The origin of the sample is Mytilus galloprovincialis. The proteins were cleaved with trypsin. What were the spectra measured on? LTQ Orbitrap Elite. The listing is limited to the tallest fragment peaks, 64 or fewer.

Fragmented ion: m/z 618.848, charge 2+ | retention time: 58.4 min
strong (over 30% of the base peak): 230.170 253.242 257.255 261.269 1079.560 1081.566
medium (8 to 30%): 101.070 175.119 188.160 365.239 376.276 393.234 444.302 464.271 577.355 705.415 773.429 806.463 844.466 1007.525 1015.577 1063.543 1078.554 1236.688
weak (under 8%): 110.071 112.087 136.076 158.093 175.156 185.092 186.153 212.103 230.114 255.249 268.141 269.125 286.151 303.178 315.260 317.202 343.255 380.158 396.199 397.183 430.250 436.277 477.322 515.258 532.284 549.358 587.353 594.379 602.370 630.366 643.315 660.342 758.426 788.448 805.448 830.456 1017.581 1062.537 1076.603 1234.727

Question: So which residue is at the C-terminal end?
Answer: Arginine (R).

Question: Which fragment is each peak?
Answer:
175.119: y1+
303.178: y2+
532.284: y4+
660.342: y5+
773.429: y6+
844.466: y7+
393.234: b1+
464.271: b2+
577.355: b3+
705.415: b4+
806.463: b5+
158.093: y1-NH3+
286.151: y2-NH3+
515.258: y4-NH3+
643.315: y5-NH3+
788.448: b5-H2O+
365.239: a1+
436.277: a2+
549.358: a3+
1236.688: p+
101.070: Q immonium
112.087: R-NH3 immonium
136.076: Y immonium
230.170: intact tag

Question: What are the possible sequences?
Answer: (+229.16)-YALQTQQR, probability 99%

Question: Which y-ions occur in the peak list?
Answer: y1, y2, y4, y5, y6 and y7.

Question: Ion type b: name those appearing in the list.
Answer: b1, b2, b3, b4 and b5.